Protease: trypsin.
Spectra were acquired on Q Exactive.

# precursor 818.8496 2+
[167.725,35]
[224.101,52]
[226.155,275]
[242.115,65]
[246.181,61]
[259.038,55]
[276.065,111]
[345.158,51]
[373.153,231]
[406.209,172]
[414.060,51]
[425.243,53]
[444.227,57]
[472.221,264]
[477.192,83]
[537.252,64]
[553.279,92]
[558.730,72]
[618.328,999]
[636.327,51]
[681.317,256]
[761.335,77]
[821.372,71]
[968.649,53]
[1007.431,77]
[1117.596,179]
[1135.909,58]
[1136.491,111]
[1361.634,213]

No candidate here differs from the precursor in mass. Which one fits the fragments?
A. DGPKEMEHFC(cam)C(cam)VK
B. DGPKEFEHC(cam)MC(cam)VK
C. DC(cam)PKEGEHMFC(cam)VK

Choice C, DC(cam)PKEGEHMFC(cam)VK. Matches (b and y ions) = 3 for A, 4 for B and 11 for C.

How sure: 99%
Peak assignments: y2 (246.181) | b2 (276.065) | y3 (406.209) | b8^2 (477.192) | y4 (553.279) | y11^2 (681.317) | y12^2 (761.335) | y6 (821.372) | y8 (1007.431) | y9 (1136.491) | y11 (1361.634)